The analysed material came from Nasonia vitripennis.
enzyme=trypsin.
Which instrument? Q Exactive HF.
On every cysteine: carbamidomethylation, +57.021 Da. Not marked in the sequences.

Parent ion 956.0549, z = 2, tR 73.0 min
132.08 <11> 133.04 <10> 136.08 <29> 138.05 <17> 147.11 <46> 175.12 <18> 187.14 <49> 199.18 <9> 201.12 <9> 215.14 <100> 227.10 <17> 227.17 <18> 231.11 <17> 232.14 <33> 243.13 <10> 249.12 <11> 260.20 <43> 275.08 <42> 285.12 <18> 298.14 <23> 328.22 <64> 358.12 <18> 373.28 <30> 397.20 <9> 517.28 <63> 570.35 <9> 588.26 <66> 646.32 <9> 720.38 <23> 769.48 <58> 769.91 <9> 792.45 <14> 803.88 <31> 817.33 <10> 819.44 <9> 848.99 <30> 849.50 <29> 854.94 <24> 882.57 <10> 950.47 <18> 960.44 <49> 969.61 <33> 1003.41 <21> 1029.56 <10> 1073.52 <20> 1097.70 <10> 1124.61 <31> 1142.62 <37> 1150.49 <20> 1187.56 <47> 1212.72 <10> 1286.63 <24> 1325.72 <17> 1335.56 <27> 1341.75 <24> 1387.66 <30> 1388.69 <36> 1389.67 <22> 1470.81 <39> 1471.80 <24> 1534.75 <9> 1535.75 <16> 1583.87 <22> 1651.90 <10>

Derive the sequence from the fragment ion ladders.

A neutral mass of 1910.095 Da follows from the precursor at m/z 956.0549 with charge 2+.

From the C-terminus, the y series, with water plus one proton (19.018) as its origin:
y1 147.11: +128.09 = K
y2 260.20: +113.09 = L/I
y3 373.28: +113.08 = L/I
y(n) 769.48: +396.20 = an open gap
y(n) 882.57: +113.09 = L/I
y(n) 969.61: +87.04 = S
y(n) 1097.70: +128.09 = K
y(n) 1212.72: +115.02 = D
y(n) 1341.75: +129.03 = E
y(n) 1470.81: +129.06 = E
Intact peptide (MH+) less the final y ion: 440.29 = an open gap

In the b series, reading runs from the N-terminus and begins at a proton (1.007):
b2 215.14: +214.13 = a mass that would fit L/I + T
b3 328.22: +113.08 = L/I
b5 570.35: +242.13 = a mass that would fit E + L/I, or K + N
b(n) 1029.56: +459.21 = an open gap

From b 328.22, y 1470.81 and the neutral mass: 113.08 = L/I

These steps get as far as <214.13>LLEEDKSL<396.20>LLK, leaving the gaps open. Leu and Ile weigh the same, so both are written L.

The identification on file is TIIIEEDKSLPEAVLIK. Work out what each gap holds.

214.13: TI, 214.132 by calculation
396.20: PEAV, 396.201 by calculation
The peptide's calculated mass is 1910.098 Da.

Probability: 99%
Annotated peaks:
y1: 147.11
y2: 260.20
y3: 373.28
y7: 769.48
y8: 882.57
y9: 969.61
y10: 1097.70
y11: 1212.72
y12: 1341.75
y13: 1470.81
y14: 1583.87
y14 2+: 792.45
y15 2+: 848.99
b2: 215.14
b3: 328.22
b5: 570.35
b9: 1029.56
b10: 1142.62
b13 2+: 720.38
b14 2+: 769.91
b15: 1651.90
b10-H2O: 1124.61
a2: 187.14
II-CO internal: 199.18
SL internal: 201.12
PE internal: 227.10
II internal: 227.17
IE internal: 243.13
PEA internal: 298.14